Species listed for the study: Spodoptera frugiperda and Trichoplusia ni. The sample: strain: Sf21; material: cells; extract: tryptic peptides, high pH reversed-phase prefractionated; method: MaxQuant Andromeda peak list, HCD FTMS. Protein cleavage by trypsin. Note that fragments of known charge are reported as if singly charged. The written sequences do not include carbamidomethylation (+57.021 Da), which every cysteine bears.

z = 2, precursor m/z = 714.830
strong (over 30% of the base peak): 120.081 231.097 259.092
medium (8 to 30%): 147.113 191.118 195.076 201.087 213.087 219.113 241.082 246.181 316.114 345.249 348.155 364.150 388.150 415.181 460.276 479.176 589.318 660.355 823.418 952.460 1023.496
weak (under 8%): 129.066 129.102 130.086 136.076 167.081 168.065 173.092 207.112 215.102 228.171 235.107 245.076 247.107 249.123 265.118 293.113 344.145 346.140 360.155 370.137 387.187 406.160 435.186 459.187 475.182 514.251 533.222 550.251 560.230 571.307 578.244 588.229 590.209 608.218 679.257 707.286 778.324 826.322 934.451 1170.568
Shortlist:
  EEFAEYAEDVVK (very strong, 99%)
Monoisotopic mass: 1427.6456 Da
Bonds covered: 10 of 11
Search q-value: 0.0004
Taxon: Spodoptera frugiperda
Identified fragments: immonium F = 120.081, y1-H2O = 129.102, y1-NH3 = 130.086, immonium Y = 136.076, y1 = 147.113, internal-AE-CO = 173.092, internal-FA-CO = 191.118, internal-AE = 201.087, internal-YA-CO = 207.112, internal-DV = 215.102, internal-FA = 219.113, y2-H2O = 228.171, a2 = 231.097, internal-YA = 235.107, b2-H2O = 241.082, internal-ED = 245.076, y2 = 246.181, b2 = 259.092, internal-EY-CO = 265.118, internal-EY = 293.113, internal-AED = 316.114, internal-EDV = 344.145, y3 = 345.249, internal-AEY-H2O = 346.140, internal-EFA = 348.155, internal-AEY = 364.150, b3-H2O = 388.150, b3 = 406.160, internal-AEDV = 415.181, internal-AEYA = 435.186, b4-H2O = 459.187, y4 = 460.276, internal-YAED = 479.176, y5-H2O = 571.307, b5-H2O = 588.229, y5 = 589.318, y6 = 660.355, y7 = 823.418, y8-H2O = 934.451, y8 = 952.460, y9 = 1023.496, y10 = 1170.568